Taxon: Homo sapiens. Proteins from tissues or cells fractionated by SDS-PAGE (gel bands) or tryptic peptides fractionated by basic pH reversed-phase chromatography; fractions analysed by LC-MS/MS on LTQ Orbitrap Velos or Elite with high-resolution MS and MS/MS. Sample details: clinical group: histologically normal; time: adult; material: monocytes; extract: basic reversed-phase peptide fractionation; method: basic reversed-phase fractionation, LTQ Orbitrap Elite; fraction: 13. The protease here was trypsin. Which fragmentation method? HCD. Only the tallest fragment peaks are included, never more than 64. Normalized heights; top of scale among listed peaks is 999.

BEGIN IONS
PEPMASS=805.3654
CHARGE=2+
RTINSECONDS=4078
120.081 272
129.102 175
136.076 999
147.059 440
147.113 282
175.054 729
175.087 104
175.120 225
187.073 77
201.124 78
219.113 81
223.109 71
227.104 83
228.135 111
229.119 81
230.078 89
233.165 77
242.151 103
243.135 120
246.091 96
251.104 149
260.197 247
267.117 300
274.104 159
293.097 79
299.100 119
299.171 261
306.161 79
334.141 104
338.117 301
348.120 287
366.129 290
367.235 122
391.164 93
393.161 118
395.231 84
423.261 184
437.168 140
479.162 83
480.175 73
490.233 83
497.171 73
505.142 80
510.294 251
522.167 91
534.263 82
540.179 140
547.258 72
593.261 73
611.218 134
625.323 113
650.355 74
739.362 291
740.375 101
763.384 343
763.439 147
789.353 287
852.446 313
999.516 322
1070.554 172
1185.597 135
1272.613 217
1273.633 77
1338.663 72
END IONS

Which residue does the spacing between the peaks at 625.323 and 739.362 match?
Gap 114.039: asparagine (N), residue mass 114.043.

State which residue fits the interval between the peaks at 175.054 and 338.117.
Gap of 163.063 observed, consistent with residue mass 163.063 for tyrosine (Y).

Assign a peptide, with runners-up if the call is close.
[Carbamyl]-MYSDAFLNDSYLK (0.99)

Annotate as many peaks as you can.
[(120.08, "immonium F"), (129.10, "y(1)-H2O+"), (136.08, "immonium Y"), (147.06, "a(1)+"), (147.11, "y(1)+"), (175.05, "b(1)+"), (187.07, "DA internal"), (219.11, "AF internal"), (223.11, "YS-CO internal"), (228.14, "LN internal"), (230.08, "ND internal"), (251.10, "YS internal"), (260.20, "y(2)+"), (274.10, "SDA internal"), (334.14, "DAF internal"), (338.12, "b(2)+"), (348.12, "YSD-H2O internal"), (366.13, "YSD internal"), (423.26, "y(3)+"), (437.17, "YSDA internal"), (480.18, "NDSY internal"), (490.23, "FLND internal"), (510.29, "y(4)+"), (522.17, "b(4)-H2O+"), (540.18, "b(4)+"), (611.22, "b(5)+"), (625.32, "y(5)+"), (739.36, "y(6)+"), (852.45, "y(7)+"), (999.52, "y(8)+"), (1070.55, "y(9)+"), (1272.61, "y(11)+")]